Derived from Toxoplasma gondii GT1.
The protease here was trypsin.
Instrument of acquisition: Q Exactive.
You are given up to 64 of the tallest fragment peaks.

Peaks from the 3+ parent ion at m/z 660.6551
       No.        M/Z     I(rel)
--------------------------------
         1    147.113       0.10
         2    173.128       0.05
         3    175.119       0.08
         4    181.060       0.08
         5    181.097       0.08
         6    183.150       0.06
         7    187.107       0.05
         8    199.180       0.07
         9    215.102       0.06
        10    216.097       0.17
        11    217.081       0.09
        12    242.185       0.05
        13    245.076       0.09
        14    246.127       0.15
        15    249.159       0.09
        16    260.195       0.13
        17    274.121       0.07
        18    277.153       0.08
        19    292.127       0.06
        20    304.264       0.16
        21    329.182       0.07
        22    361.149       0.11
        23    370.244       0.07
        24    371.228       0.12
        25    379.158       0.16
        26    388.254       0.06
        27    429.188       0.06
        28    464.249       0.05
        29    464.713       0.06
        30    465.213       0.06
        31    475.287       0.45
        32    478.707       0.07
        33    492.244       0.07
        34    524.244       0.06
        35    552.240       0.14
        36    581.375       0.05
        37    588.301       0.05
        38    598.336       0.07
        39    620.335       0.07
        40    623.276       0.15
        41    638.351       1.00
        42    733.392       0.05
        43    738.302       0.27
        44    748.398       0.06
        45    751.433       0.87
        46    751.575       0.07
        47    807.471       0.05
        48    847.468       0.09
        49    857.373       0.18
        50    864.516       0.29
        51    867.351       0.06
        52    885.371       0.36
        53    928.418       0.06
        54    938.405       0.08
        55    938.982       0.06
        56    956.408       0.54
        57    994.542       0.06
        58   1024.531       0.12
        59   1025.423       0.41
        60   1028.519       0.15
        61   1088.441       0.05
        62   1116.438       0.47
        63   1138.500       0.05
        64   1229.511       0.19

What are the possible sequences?
1. DEGLHADFAC[Carbamidomethyl]LLYSQLK (confidence 0.99)

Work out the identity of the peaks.
- 638.351: y5
- 751.433: y6
- 956.408: b9
- 1116.438: b10
- 475.287: y4
- 885.371: b8
- 864.516: y7
- 738.302: b7
- 1229.511: b11
- 857.373: a8
- 216.097: int(SQ)
- 379.158: int(YSQ)
- 623.276: b6
- 246.127: int(C[Carbamidomethyl]L-CO)
- 552.240: b5
- 260.195: y2
- 371.228: y3-NH3
- 361.149: int(YSQ-H2O)
- 147.113: y1
- 217.081: a2
- 245.076: b2
- 249.159: int(LY-CO)
- 277.153: int(LY)
- 938.405: b9-H2O
- 620.335: y5-H2O
- 329.182: int(SQL)
- 478.707: b9^2+
- 370.244: y3-H2O
- 492.244: int(LYSQ)
- 274.121: int(C[Carbamidomethyl]L)
- 388.254: y3
- 928.418: a9
- 524.244: a5
- 1088.441: a10
- 242.185: y2-H2O